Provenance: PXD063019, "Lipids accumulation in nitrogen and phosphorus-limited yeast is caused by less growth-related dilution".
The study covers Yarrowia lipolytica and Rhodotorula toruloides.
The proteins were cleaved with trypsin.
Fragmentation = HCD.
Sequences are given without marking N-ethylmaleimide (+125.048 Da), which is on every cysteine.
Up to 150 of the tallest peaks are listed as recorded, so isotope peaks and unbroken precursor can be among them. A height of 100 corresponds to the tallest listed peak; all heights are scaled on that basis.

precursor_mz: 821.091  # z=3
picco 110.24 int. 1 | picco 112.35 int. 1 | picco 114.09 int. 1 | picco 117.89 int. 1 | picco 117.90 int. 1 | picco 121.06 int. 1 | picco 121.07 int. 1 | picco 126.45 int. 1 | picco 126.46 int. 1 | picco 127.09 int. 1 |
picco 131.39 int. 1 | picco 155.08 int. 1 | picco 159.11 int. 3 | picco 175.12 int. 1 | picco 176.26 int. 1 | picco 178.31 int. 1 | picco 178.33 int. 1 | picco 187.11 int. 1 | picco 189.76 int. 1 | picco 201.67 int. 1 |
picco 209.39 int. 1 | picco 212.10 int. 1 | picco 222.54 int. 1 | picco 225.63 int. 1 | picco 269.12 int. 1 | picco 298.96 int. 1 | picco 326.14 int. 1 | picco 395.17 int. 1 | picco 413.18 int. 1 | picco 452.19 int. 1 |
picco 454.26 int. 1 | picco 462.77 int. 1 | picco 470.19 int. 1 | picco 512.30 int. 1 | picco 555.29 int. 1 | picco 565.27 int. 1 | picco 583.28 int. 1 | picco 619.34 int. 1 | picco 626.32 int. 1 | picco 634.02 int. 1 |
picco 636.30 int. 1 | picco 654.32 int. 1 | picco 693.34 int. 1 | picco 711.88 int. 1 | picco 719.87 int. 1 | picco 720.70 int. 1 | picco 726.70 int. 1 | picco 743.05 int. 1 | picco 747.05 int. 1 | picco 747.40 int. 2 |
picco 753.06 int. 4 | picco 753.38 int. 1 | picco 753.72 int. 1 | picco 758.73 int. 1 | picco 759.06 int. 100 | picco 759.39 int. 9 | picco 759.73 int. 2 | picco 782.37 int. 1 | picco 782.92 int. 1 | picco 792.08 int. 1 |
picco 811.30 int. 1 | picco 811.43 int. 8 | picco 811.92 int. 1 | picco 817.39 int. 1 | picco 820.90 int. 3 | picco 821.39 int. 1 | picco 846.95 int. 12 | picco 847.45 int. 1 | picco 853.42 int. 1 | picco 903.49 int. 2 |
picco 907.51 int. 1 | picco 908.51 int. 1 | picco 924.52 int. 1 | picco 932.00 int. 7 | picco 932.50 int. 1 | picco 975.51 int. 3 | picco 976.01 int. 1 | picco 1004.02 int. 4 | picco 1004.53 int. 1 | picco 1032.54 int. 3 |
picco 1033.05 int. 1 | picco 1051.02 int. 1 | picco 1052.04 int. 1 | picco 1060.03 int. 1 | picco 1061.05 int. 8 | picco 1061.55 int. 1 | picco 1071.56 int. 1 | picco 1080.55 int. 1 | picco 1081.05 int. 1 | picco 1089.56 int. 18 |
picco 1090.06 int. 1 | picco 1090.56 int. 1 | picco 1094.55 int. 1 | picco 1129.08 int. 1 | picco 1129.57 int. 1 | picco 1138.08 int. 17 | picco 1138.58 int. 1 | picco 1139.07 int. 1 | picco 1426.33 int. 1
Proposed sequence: SVPGGGGSGIAGAAGQAGGQPQGLPTRR
Estimated confidence: strong
Modified residues: none
Intensity explained: 89%
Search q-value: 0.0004
Precursor neutral mass: 2460.251 Da
What each peak is:
175.12 y1
462.77 y8++
619.34 y12++
711.88 y14++
747.40 y15++
782.92 y16++
811.43 y17++
846.95 y18++
903.49 y19++
932.00 y20++
975.51 y21++
1004.02 y22++
1032.54 y23++
1061.05 y24++
1089.56 y25++
726.70 y25+++
1138.08 y26++
759.06 y26+++
792.08 y27+++
187.11 b2
907.51 y8-NH3
454.26 y8-NH3++
1080.55 y25-H2O++
1129.08 y26-H2O++
1129.57 y26-NH3++
159.11 a2
127.09 int(PG-CO)
155.08 int(PG)
212.10 int(PGG)
269.12 int(PGGG)
326.14 int(PGGGG)
413.18 int(PGGGGS)
759.39 y26+++ isotope
759.73 y26+++ 2nd isotope
811.92 y17++ isotope
847.45 y18++ isotope
908.51 y8-NH3 isotope
932.50 y20++ isotope
1004.53 y22++ isotope
1061.55 y24++ isotope
1081.05 y25-H2O++ isotope
1090.06 y25++ isotope
1090.56 y25++ 2nd isotope
1138.58 y26++ isotope
1139.07 y26++ 2nd isotope